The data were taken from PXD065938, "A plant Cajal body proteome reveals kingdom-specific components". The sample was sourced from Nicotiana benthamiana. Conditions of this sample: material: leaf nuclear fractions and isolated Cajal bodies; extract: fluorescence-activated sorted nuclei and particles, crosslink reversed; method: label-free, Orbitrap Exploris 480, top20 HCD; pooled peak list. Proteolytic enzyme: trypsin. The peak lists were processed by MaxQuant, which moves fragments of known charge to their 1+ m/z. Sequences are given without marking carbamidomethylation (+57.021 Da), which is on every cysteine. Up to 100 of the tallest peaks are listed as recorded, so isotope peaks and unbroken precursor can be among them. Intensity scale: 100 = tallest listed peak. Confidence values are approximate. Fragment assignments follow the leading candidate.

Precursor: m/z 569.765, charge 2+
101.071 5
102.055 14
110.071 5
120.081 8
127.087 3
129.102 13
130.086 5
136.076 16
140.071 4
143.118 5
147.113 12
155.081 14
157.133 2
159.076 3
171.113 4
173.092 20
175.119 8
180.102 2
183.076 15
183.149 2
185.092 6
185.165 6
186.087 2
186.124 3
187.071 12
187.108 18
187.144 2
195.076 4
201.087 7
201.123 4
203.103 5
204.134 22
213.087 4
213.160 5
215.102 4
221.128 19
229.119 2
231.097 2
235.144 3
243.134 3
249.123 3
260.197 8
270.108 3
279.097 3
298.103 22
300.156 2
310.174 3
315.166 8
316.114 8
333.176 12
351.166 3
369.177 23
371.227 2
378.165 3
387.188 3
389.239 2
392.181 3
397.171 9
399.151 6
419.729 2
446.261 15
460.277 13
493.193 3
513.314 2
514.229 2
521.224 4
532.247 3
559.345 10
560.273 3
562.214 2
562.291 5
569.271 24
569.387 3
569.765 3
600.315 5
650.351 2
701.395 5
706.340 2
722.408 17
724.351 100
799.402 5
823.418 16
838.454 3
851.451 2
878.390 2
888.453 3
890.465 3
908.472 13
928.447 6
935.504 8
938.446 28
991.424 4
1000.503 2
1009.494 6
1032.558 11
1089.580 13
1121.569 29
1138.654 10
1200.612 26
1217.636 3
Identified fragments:
102.055 a(1)
129.102 y(1)-H2O
130.086 y(1)-NH3
136.076 imm Y
147.113 y(1)
159.076 internal AD-CO
173.092 a(2)
183.076 b(2)-H2O
186.124 y(2)-H2O
187.071 internal AD
187.108 y(2)-NH3
201.087 b(2)
201.123 internal DL-CO
204.134 y(2)
215.102 internal DV
229.119 internal DL
243.134 internal LE
279.097 internal YD
298.103 b(3)-H2O
300.156 internal LEG
315.166 y(3)-H2O
316.114 b(3)
333.176 y(3)
378.165 internal DVY
392.181 internal YDL
397.171 b(4)-H2O
446.261 y(4)
493.193 internal DVYD
521.224 internal YDLE
569.765 prec(2+)
706.340 y(6)-H2O
724.351 y(6)
823.418 y(7)
938.446 y(8)
Suggested sequence: EADVYDLEGK, very high, 99%
Formula: C49H75N11O20; Monoisotopic mass: 1137.5190 Da; Share of listed intensity explained: 49%; Cleavages seen: 7 of 9; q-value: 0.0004; Observed mass: 1137.515 Da; Order taken from the database: E1-A2, Y5-D6